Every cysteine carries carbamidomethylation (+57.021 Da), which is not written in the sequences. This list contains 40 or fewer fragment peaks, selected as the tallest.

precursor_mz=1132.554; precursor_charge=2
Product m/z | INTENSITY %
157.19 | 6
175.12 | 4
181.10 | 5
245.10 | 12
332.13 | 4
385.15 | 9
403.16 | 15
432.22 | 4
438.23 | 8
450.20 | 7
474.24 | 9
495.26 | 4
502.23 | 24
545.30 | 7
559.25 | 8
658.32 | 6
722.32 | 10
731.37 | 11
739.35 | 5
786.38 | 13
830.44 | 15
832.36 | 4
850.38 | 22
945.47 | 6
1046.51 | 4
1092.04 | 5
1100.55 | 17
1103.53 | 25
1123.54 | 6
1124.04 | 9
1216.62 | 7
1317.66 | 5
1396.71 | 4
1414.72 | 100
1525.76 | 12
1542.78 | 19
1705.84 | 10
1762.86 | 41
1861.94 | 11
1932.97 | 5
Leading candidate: M(+15.99)PSAVGYQPTLGTDVGELQER (secure, 99%)
PTMs: oxidation on M1
Formula: C96H154N26O35S
Calculated mass: 2263.0791 Da
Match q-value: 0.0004
Precursor neutral mass: 2263.093 Da
Order not shown by the fragments: M1-P2, G16-E17, Q19-E20
Identified fragments: {"y1": 175.12, "y3": 432.22, "y4": 545.30, "y6": 731.37, "y7": 830.44, "y8": 945.47, "y9": 1046.51, "y10": 1103.53, "y11": 1216.62, "y12": 1317.66, "y13": 1414.72, "y14": 1542.78, "y15": 1705.84, "y16": 1762.86, "y17": 1861.94, "y18": 1932.97, "b2": 245.10, "b3": 332.13, "b4": 403.16, "b5": 502.23, "b6": 559.25, "b7": 722.32, "b8": 850.38, "y13-H2O": 1396.71, "y14-NH3": 1525.76, "b2-CH4SO": 181.10, "b4-H2O": 385.15, "b5-CH4SO": 438.23, "b6-CH4SO": 495.26, "b7-CH4SO": 658.32, "b8-CH4SO": 786.38, "a5": 474.24, "parent-CH4SO^2": 1100.55, "parent-H2O^2": 1123.54, "parent-NH3^2": 1124.04}

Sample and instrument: Proteins were cut into peptides with trypsin. MS instrument: Q Exactive | fragmentation: HCD.